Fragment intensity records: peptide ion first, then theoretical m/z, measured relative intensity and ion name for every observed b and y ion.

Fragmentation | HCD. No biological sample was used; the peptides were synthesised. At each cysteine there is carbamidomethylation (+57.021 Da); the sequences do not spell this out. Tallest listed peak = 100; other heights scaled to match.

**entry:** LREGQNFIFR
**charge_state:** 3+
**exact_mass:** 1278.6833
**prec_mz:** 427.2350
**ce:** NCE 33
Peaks
175.119 / 87.0 (y1)
270.192 / 14.0 (b2)
322.187 / 100.0 (y2)
349.683 / 5.0 (b6++)
399.235 / 6.0 (b3)
435.271 / 66.0 (y3)
456.257 / 15.0 (b4)
582.340 / 22.0 (y4)
584.315 / 27.0 (b5)
696.383 / 7.0 (y5)
698.358 / 35.0 (b6)
845.426 / 7.0 (b7)

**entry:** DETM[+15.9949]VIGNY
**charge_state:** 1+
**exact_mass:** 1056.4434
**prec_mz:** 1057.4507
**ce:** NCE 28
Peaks
182.081 / 1.0 (y1)
245.077 / 3.0 (b2)
296.124 / 6.0 (y2)
346.124 / 11.0 (b3)
353.146 / 5.0 (y3)
466.230 / 9.0 (y4)
493.160 / 91.0 (b4)
565.298 / 5.0 (y5)
592.228 / 100.0 (b5)
705.312 / 25.0 (b6)
712.333 / 4.0 (y6)
762.334 / 7.0 (b7)
813.381 / 4.0 (y7)
876.377 / 4.0 (b8)

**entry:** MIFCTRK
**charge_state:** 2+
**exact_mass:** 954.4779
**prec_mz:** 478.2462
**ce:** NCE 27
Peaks
245.132 / 26.2 (b2)
356.184 / 36.1 (y5++)
392.200 / 1.6 (b3)
404.262 / 4.9 (y3)
412.726 / 14.8 (y6++)
564.292 / 19.7 (y4)
711.361 / 100.0 (y5)
824.445 / 11.5 (y6)

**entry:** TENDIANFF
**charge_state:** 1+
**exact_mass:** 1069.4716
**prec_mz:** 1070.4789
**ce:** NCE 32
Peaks
231.098 / 42.0 (b2)
313.155 / 10.0 (y2)
345.140 / 12.0 (b3)
460.167 / 100.0 (b4)
498.235 / 4.0 (y4)
573.251 / 12.0 (b5)
644.289 / 10.0 (b6)
758.332 / 3.0 (b7)
905.400 / 8.0 (b8)

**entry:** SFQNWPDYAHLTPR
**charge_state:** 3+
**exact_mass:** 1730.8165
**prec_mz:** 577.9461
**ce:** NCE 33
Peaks
175.119 / 4.8 (y1)
235.108 / 19.3 (b2)
272.172 / 14.5 (y2)
312.185 / 14.5 (y5++)
347.703 / 3.6 (y6++)
363.166 / 7.2 (b3)
373.219 / 20.5 (y3)
429.235 / 13.3 (y7++)
477.209 / 3.6 (b4)
486.303 / 22.9 (y4)
486.749 / 12.0 (y8++)
535.275 / 100.0 (y9++)
623.362 / 26.5 (y5)
628.315 / 15.7 (y10++)
663.289 / 2.4 (b5)
685.336 / 2.4 (y11++)
694.399 / 14.5 (y6)
857.463 / 13.3 (y7)
972.490 / 9.6 (y8)
1069.542 / 42.2 (y9)
1255.622 / 2.4 (y10)

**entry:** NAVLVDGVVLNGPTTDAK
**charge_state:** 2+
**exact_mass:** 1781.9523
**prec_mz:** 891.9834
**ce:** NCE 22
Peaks
147.113 / 4.0 (y1)
186.087 / 15.0 (b2)
218.150 / 8.0 (y2)
285.156 / 90.0 (b3)
333.177 / 10.0 (y3)
398.240 / 68.0 (b4)
434.225 / 4.0 (y4)
497.308 / 40.0 (b5)
612.335 / 17.0 (b6)
632.325 / 19.0 (y6)
669.357 / 16.0 (b7)
689.346 / 50.0 (y7)
693.367 / 3.0 (y14++)
749.909 / 15.0 (y15++)
768.425 / 51.0 (b8)
799.443 / 14.0 (y16++)
803.389 / 67.0 (y8)
867.493 / 39.0 (b9)
916.473 / 73.0 (y9)
980.578 / 23.0 (b10)
1015.542 / 93.0 (y10)
1094.620 / 12.0 (b11)
1114.610 / 17.0 (y11)
1151.642 / 10.0 (b12)
1171.632 / 51.0 (y12)
1286.659 / 100.0 (y13)
1385.727 / 68.0 (y14)
1450.790 / 2.0 (b15)
1498.811 / 58.0 (y15)
1565.817 / 2.0 (b16)
1597.880 / 3.0 (y16)
1636.854 / 3.0 (b17)